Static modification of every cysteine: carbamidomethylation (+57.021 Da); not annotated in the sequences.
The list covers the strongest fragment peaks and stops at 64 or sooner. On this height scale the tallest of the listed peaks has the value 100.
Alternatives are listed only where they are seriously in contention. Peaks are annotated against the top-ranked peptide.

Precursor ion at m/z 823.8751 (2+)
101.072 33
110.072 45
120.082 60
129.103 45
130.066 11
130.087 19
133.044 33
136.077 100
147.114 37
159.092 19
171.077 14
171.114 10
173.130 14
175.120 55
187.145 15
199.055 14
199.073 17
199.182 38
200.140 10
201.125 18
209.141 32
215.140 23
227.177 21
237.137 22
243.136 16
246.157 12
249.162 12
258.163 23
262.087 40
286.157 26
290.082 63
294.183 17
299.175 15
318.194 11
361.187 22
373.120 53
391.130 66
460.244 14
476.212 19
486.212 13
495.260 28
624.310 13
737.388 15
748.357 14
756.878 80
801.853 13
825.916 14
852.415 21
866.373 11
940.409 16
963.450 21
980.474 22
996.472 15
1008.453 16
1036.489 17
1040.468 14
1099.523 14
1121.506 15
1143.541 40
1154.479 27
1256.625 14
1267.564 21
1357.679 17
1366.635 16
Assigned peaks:
y1	147.114
y2	294.183
y4	495.260
y6	737.388
y7	852.415
y8	980.474
y9	1143.541
y10	1256.625
y11	1357.679
b2	290.082
b3	391.130
y1-H2O	129.103
y1-NH3	130.087
y8-NH3	963.450
b3-H2O	373.120
a1	133.044
a2	262.087
internal TL-CO	187.145
internal TL	215.140
internal LE	243.136
Q immonium	101.072
F immonium	120.082
Y immonium	136.077
Matches:
- CETLYQDLESNFK: near certain, 99%
Chemical formula: C71H107N17O26S; Explained intensity: 49%; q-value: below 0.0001; Protein: Uncharacterized protein (CUB1, Q5APB5); Residues: 218-230; Taxon: Candida albicans; Neutral mass: 1645.736 Da; Residues the ladder does not order: C1-E2, L8-E9, S10-N11

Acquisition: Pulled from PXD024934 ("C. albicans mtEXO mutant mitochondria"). The material is from Candida albicans. The sample: material: isolated mitochondria; extract: FASP trypsin digest. The digest was prepared with trypsin. Acquisition: HCD on LTQ Orbitrap Elite.